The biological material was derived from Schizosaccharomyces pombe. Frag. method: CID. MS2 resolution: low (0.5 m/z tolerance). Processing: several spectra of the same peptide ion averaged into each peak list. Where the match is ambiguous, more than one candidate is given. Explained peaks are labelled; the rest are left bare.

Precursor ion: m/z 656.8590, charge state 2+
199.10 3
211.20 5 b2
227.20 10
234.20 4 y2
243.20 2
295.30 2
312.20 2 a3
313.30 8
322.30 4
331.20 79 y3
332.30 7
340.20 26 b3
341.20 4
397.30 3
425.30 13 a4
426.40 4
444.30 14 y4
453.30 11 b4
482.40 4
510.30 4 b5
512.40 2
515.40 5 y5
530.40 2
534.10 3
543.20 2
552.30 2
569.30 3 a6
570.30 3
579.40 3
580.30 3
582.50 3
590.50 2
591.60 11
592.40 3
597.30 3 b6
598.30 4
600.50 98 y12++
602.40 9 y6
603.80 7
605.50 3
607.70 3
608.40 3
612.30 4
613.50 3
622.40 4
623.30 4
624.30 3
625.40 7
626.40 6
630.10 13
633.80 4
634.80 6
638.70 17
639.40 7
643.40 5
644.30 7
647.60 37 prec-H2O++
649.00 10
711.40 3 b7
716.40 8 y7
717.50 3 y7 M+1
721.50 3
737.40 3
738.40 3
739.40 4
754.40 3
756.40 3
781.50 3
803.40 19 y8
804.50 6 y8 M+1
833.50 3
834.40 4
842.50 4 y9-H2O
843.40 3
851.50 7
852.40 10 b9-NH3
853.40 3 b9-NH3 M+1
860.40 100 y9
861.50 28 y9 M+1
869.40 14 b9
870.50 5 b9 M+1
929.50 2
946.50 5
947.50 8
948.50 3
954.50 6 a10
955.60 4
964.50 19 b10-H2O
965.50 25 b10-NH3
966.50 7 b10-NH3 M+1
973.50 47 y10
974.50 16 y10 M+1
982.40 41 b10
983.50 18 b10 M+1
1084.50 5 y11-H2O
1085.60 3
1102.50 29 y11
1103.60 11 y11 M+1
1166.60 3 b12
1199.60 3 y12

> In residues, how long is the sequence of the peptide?
It has 13 residues.

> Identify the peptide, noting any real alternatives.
{"LPEIGSNSALPSK": "99%"}